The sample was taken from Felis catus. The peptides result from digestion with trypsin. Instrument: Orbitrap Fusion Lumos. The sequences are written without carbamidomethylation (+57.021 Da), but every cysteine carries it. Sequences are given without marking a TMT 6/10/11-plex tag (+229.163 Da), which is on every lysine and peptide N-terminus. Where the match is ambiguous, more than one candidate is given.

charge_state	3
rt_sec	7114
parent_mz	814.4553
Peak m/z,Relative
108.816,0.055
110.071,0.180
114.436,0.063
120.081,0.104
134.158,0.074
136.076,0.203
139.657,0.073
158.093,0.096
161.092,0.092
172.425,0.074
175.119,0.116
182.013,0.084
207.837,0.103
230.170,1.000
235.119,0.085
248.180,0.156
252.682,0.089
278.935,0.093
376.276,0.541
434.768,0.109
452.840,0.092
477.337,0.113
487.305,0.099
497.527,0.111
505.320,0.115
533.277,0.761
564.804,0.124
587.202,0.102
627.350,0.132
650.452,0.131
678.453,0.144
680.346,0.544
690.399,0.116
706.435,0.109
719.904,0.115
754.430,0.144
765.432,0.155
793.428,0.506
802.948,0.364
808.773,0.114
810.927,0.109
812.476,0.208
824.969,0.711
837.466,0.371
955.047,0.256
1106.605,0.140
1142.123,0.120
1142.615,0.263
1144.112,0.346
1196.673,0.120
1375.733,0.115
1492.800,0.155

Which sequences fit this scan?
STDFIPIKEDFGQEK - 0.99

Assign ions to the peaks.
- y1 +K, 376.276
- y2 +E, 505.320
- y4 +GQ, 690.399
- y5 +F, 837.466
- y8(2+) +KED, 719.904
- y10(2+) +PI, 824.969
- y12(2+) +FI, 955.047
- b3 +STD, 533.277
- b4 +F, 680.346
- b5 +I, 793.428
- b10(2+), 802.948
- y2-H2O, 487.305
- a5, 765.432
- precursor-NH3(3+), 808.773
- internal PIKED, 812.476
- Imm-F, 120.081
- whole tag, 230.170

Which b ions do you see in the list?
b3, b4, b5 and b10.

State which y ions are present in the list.
y1, y2, y4, y5, y8, y10 and y12.

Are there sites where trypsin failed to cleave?
It contains 1, located after K8.